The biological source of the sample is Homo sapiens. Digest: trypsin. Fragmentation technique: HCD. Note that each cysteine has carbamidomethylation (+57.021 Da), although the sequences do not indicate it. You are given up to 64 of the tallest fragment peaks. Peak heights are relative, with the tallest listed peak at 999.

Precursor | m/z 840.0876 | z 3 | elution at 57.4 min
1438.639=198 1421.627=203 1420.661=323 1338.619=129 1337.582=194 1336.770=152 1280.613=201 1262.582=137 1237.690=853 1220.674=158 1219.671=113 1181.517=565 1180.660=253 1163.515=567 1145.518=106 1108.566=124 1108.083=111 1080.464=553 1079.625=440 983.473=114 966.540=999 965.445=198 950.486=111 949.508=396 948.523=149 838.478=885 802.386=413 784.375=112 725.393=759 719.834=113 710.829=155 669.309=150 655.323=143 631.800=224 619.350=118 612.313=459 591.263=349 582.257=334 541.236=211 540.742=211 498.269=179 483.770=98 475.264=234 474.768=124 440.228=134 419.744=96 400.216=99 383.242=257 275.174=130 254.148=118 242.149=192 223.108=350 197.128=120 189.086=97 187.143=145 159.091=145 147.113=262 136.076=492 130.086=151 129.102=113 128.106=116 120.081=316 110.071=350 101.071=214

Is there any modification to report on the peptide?
Yes, as follows: carbamylation on the N-terminus.

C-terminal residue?
It is lysine (K).

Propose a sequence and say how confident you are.
#1 (carb)-LFHTNFYDTVGTIQLINDHVK [0.90]

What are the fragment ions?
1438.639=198 [?] 1421.627=203 [?] 1420.661=323 [?] 1338.619=129 [b11] 1337.582=194 [?] 1336.770=152 [y12] 1280.613=201 [?] 1262.582=137 [?] 1237.690=853 [y11] 1220.674=158 [y11-NH3] 1219.671=113 [y11-H2O] 1181.517=565 [?] 1180.660=253 [y10] 1163.515=567 [?] 1145.518=106 [?] 1108.566=124 [?] 1108.083=111 [?] 1080.464=553 [?] 1079.625=440 [y9] 983.473=114 [?] 966.540=999 [y8] 965.445=198 [?] 950.486=111 [?] 949.508=396 [y8-NH3] 948.523=149 [y8-H2O] 838.478=885 [y7] 802.386=413 [?] 784.375=112 [?] 725.393=759 [y6] 719.834=113 [?] 710.829=155 [?] 669.309=150 [?] 655.323=143 [?] 631.800=224 [?] 619.350=118 [y11^2] 612.313=459 [y5] 591.263=349 [?] 582.257=334 [?] 541.236=211 [b8^2] 540.742=211 [?] 498.269=179 [y4] 483.770=98 [y8^2] 475.264=234 [y8-NH3^2] 474.768=124 [y8-H2O^2] 440.228=134 [?] 419.744=96 [y7^2] 400.216=99 [?] 383.242=257 [y3] 275.174=130 [?] 254.148=118 [?] 242.149=192 [IQ internal] 223.108=350 [?] 197.128=120 [?] 189.086=97 [?] 187.143=145 [?] 159.091=145 [?] 147.113=262 [y1] 136.076=492 [imm(Y)] 130.086=151 [y1-NH3] 129.102=113 [a1] 128.106=116 [?] 120.081=316 [imm(F)] 110.071=350 [imm(H)] 101.071=214 [imm(Q)]

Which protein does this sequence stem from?
Kallistatin (SERPINA4, P29622), residues 167 to 187.

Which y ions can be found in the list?
y1, y3, y4, y5, y6, y7, y8, y9, y10, y11 and y12.